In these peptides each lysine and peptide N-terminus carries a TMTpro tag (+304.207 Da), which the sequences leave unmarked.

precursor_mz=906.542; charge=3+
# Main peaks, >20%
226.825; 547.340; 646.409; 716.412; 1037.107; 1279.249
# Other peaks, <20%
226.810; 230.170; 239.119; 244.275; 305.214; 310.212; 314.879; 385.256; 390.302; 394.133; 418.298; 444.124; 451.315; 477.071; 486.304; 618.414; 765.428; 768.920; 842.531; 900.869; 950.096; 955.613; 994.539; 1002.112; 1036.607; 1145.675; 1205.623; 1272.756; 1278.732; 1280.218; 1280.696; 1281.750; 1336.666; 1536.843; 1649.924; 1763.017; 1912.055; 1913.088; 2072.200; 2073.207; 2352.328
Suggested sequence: IEVPVLIISGEKDMVTPIR
Reliability: near certain
Modified residues: only the fixed ones; Calculated monoisotopic mass: 2716.6058 Da; Bonds covered: 10 of 18; From protein: Hydrolase, alpha/beta fold family (pcbD, Q6MRP5); Species: Bdellovibrio bacteriovorus; Observed mass: 2716.604 Da
Peak labels:
  385.256 y3
  486.304 y4
  716.412 y6
  1536.843 y11
  768.920 y11^2+
  1649.924 y12
  1763.017 y13
  2072.200 y16
  1036.607 y16^2+
  418.298 b1
  547.340 b2
  646.409 b3
  842.531 b5
  955.613 b6
  390.302 a1
  618.414 a3
  900.869 p-17^3+
  310.212 int. PVL
  305.214 intact tag
  1037.107 y16^2+ M+1
  2073.207 y16 M+1

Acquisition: The specimen is from Bdellovibrio bacteriovorus HD100. The sample: strain: HD100 and K-12 MG1655; material: cell pellet; genotype: wild type; medium: Ca/HEPES buffer. Enzymatic digestion was performed using trypsin. Which instrument? Orbitrap Fusion Lumos.